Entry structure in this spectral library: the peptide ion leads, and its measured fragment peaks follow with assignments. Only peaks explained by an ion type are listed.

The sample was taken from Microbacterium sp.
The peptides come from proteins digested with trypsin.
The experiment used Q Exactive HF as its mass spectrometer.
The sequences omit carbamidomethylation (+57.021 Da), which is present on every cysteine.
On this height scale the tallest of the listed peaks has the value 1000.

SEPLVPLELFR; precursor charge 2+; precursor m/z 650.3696
```
<peak mz="120.081" i="63"/> (imm F)
<peak mz="175.120" i="87"/> (y1)
<peak mz="183.149" i="383"/> (internal PL-CO)
<peak mz="189.087" i="147"/> (a2)
<peak mz="211.144" i="891"/> (internal PL)
<peak mz="217.082" i="109"/> (b2)
<peak mz="310.212" i="231"/> (internal PLV)
<peak mz="314.136" i="92"/> (b3)
<peak mz="399.223" i="27"/> (a4)
<peak mz="427.220" i="67"/> (b4)
<peak mz="435.270" i="36"/> (y3)
<peak mz="774.451" i="1000"/> (y6)
<peak mz="873.516" i="218"/> (y7)
<peak mz="986.608" i="32"/> (y8)
<peak mz="1083.659" i="181"/> (y9)
```
Match probability: 99%